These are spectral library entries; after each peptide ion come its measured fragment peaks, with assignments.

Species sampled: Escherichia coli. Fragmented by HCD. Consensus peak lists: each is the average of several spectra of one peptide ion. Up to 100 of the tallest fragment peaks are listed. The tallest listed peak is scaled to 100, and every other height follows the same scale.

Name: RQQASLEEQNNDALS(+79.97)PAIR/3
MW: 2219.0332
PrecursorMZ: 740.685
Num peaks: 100
156.078 26
157.135 8
173.130 15
175.120 47 y(1)
181.109 8
185.166 20
201.124 8
209.105 22
211.120 6
212.104 9
217.083 7
239.115 19
240.099 65
243.135 10
244.167 10
249.053 6
251.070 53
256.094 19
257.126 17
261.128 17
270.183 8
274.214 8
275.127 20
293.137 9
299.063 16
306.702 40
308.173 8
310.153 7
311.136 27
315.671 10
332.110 7
341.184 9
364.174 20
369.179 19
380.158 31
398.169 8
428.038 18
433.274 23
455.157 7
456.294 42 y(4)
477.259 17
484.263 7 b(4)
497.612 6
497.780 31
497.927 7
508.006 30
525.318 16 y(5)-H3PO4
571.296 22 b(5)
606.303 18
612.394 24
623.295 9 y(5)
638.405 17 y(6)-H3PO4
642.386 100
649.860 9
650.359 36
656.382 25 a(6)
660.343 9
668.861 9
677.342 10
682.863 9
684.383 25 b(6)
691.352 7
696.354 9
696.682 16
702.024 49
709.439 25 y(7)-H3PO4
722.350 6
724.880 7
733.382 32
735.357 9
768.601 6
773.367 7
777.388 10
788.900 9
789.400 18 y(7)-H2O
792.365 17
797.903 38
807.410 8 y(7)
813.424 37 b(7)
824.347 7
838.396 7
852.346 32
854.446 20
857.444 30
893.445 6
897.964 33
907.395 34
933.484 65
936.457 21
942.471 23 b(8)
946.954 7
982.472 7
984.398 6
1036.447 7
1070.534 9 b(9)
1094.008 7
1239.522 7
1384.581 9
1808.451 7
1990.911 15
P(correct): 99%

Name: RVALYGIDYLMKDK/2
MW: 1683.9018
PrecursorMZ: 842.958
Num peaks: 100
90.095 14
91.054 9
101.071 30
102.055 10
104.053 12 imm. M
105.066 7
110.071 29
112.087 5 imm. R-NH3
115.086 8
119.049 6
120.080 35
129.066 4
129.102 100 y(1)-H2O
130.086 23 y(1)-NH3
136.075 75 imm. Y
137.116 10
140.081 4
143.117 8
147.112 26 y(1)
157.097 8
157.108 4
158.120 6
159.091 7
167.081 4
167.092 33
169.096 5
169.133 4
173.128 22
175.118 8
181.060 5
181.097 4
183.112 5
183.148 8
185.092 9
185.127 16
185.164 8
187.107 4
195.076 5
199.071 7
199.107 6
199.180 4
201.087 4
201.122 35
209.091 5
211.143 9
211.155 9
212.139 4
213.086 6
213.159 6
215.102 8
215.138 5
217.133 5
226.082 11
226.118 19
227.102 9
228.134 5
229.117 16
231.112 7
235.107 7
240.133 9
244.092 15
244.128 7 y(2)-H2O
255.144 26
258.108 7
260.142 9
262.139 25 y(2)
263.101 9
272.171 4
278.112 4
285.134 10
291.165 6
294.143 6
294.180 9
311.170 7
313.150 5
332.160 4
339.165 4
375.168 4 int(MKD)
390.233 11 y(3)
391.160 4
440.296 7 b(4)
499.265 8
503.243 14
516.291 8
521.274 5 y(4)
590.277 8
603.359 6 b(5)
660.380 12 b(6)
728.443 17
745.469 6
871.465 17 b(8)-NH3
888.490 76 b(8)
905.505 28
944.443 6
1023.561 6 a(9)
1051.554 20 b(9)
1136.641 19 a(10)
1164.641 10 b(10)
1267.682 12
1296.678 5
P(correct): 99%